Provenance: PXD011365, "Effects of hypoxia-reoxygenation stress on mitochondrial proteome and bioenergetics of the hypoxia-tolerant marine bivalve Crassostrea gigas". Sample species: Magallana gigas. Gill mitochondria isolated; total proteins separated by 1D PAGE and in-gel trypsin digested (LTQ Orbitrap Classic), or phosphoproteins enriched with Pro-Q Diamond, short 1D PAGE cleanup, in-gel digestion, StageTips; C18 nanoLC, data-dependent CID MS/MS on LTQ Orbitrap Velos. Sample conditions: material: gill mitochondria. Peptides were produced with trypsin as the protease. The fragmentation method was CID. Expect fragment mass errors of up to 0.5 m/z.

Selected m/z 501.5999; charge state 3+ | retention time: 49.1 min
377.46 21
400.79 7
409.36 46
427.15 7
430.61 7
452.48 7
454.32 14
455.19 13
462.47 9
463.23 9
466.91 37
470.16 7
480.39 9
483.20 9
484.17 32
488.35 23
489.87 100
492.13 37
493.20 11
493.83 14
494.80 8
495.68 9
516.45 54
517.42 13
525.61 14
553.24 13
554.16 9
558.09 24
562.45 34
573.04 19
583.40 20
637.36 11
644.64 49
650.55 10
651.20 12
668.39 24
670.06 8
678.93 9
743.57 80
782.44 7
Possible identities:
- QTEIVDNWEKLK [confident]
Modifications: none; Precursor mass error: +0.1 ppm; Share of listed intensity explained: 28%; Cleavages seen: 6 of 11; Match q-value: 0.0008; Protein match: Spectrin alpha chain (CGI_10025721, K1R401); Residues: 349-360; Measured neutral mass: 1501.778 Da; Residues whose order the peaks leave open: Q1-T2, N7-W8, E9-K12
Peaks accounted for: 516.45 y8^2, 409.36 y6^2, 466.91 y7^2, 573.04 y9^2, 454.32 b4-H2O, 493.83 b8^2, 553.24 b5-H2O, 637.36 y10^2, 678.93 b11^2 or y11-H2O^2, 495.68 prec-H2O^3, 670.06 b11-H2O^2, 782.44 b7-H2O